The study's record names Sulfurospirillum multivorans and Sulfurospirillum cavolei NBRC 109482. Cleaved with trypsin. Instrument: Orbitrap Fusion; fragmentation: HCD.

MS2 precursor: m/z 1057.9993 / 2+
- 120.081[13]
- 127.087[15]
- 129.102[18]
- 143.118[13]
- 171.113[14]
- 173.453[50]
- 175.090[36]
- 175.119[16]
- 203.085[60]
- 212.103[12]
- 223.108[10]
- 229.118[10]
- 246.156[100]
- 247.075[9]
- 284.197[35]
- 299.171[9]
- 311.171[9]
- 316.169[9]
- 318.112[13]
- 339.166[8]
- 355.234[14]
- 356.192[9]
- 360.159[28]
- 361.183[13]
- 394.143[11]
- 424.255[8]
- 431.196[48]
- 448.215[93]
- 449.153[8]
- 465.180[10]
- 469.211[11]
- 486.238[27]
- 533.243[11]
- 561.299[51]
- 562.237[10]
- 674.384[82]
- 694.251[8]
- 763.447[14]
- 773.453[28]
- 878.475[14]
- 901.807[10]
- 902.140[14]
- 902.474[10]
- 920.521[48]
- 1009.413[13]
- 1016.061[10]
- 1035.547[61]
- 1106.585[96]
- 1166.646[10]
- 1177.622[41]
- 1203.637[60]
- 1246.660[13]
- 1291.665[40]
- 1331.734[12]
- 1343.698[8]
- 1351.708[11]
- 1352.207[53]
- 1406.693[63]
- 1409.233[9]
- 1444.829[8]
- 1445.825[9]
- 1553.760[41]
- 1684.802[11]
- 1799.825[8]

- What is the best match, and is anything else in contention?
  AMLDMFDNAADFVLISDAR (near certain, 99%)

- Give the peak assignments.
  246.156: y2
1106.585: y10
448.215: y4
674.384: y6
1406.693: y13
1035.547: y9
203.085: b2
561.299: y5
920.521: y8
431.196: b4
1177.622: y11
1553.760: y14
1291.665: y12
175.090: a2
360.159: internal MLD
773.453: y7
175.119: y1
361.183: y3
120.081: imm F
1009.413: b9
1684.802: y15
394.143: internal DMF
562.237: b5
229.118: internal LD
316.169: b3
247.075: internal DM
1799.825: y16
Looks chimeric with: GIIANPNC[+57.0215]STIQMVQVLKPLDDLFNITR [z=3] - b2 171.113, b3 284.197, b4 355.234, y6 763.447, y7 878.475, y10 1203.637, y11 1331.734